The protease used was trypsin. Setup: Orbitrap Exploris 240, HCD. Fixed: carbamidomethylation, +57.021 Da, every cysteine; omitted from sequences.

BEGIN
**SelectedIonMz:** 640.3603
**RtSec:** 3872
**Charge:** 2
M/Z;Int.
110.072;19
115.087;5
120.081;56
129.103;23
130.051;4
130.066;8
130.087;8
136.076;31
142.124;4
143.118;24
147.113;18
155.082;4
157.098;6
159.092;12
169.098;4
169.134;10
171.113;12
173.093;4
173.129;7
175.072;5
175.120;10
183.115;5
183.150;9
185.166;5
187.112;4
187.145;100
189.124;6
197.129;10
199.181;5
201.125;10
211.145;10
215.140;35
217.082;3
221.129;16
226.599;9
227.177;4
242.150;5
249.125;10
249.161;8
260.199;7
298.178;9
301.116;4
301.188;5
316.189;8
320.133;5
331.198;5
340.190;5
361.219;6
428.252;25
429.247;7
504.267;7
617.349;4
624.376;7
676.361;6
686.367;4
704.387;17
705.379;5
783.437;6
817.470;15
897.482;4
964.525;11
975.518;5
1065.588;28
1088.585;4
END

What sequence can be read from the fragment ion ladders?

The precursor at m/z 640.3603, charge 2+, has a neutral mass of 1278.706 Da.

Beginning at water plus a proton (19.018), read the y ions from the C-terminus:
y1 147.113: +128.095 = K
y2 260.199: +113.086 = L/I
y4 504.267: +244.068 = possibly D + E
y5 617.349: +113.082 = L/I
y6 704.387: +87.038 = S
y7 817.470: +113.083 = L/I
y9 1065.588: +248.118 = possibly F + T
How far from the last y ion to MH+? 214.13 = possibly L/I + T

In the b series, reading runs from the N-terminus and begins at a proton (1.007):
b2 215.140: +214.133 = possibly L/I + T
b3 316.189: +101.049 = T

Between the cleavages of b 316.189 and y 817.470, by the precursor mass: 147.06 = F

Partial sequence: {214.133}TFLSL{244.068}LK. Mass does not tell L from I, so L stands for either.

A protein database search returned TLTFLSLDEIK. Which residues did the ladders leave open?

TL accounts for the 214.133 gap (calc. 214.132).
DE accounts for the 244.068 gap (calc. 244.070).
Its calculated mass is 1278.707 Da, and the precursor gives 1278.706.

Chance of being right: 99%
Annotation: y1 +K = 147.113 | y2 +I = 260.199 | y4 +DE = 504.267 | y5 +L = 617.349 | y6 +S = 704.387 | y7 +L = 817.470 | y9 +TF = 1065.588 | b2 +TL = 215.140 | b3 +T = 316.189 | y1-H2O = 129.103 | y1-NH3 = 130.087 | y6-H2O = 686.367 | b2-H2O = 197.129 | b3-H2O = 298.178 | a2 = 187.145 | internal LS-CO = 173.129 | internal LS-H2O = 183.115 | internal LS = 201.125 | internal TF-CO = 221.129 | internal TF = 249.125 | imm F = 120.081
Probable second peptide in the scan: GLANDLPLELTGTPVPPSK [z=3] - b2 = 171.113 | b3 = 242.150 | y3 = 331.198 | y4 = 428.252 | y6 = 624.376